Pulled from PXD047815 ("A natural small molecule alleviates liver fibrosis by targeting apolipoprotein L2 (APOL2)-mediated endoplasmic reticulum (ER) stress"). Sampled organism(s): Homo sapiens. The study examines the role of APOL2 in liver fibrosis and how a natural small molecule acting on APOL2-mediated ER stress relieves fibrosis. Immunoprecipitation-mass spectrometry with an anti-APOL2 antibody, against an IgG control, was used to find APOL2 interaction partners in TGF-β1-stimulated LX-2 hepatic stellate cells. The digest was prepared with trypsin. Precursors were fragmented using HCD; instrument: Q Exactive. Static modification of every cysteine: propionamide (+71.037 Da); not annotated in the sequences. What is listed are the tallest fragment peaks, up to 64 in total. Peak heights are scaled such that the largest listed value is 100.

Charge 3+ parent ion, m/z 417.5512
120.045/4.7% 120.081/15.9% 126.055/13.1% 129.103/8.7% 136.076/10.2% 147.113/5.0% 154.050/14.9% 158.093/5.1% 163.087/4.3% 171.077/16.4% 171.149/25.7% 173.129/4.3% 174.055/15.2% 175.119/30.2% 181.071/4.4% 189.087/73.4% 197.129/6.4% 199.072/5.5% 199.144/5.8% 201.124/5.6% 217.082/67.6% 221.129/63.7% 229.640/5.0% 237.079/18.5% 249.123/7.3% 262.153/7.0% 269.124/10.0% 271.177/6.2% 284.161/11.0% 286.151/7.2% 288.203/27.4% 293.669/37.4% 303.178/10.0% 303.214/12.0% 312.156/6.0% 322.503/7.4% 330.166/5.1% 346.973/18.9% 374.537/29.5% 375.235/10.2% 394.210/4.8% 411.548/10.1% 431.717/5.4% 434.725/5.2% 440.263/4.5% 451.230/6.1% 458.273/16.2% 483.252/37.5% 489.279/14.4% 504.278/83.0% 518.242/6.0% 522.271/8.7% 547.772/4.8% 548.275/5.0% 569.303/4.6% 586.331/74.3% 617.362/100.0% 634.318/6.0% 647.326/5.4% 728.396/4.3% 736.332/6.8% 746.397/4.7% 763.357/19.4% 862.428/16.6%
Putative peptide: ERPGFGRFER 0.90
Chemical formula: C55H83N19O15
Mass error: +0.1 ppm
Bond coverage: 5 of 9
Protein match: ATP-dependent RNA helicase DDX3Y (DDX3Y, O15523)
Taxon: Homo sapiens
Residues whose order the peaks leave open: G4-R7, F8-E9
Peaks accounted for: 120.08 -> F immonium, 158.09 -> y1-NH3+, 175.12 -> y1+, 269.12 -> b2-NH3+, 286.15 -> b2+, 322.50 -> y8+++, 374.54 -> y9+++, 411.55 -> precursor-H2O+++, 434.73 -> y7++, 451.23 -> y3+, 483.25 -> y8++, 647.33 -> y5-NH3+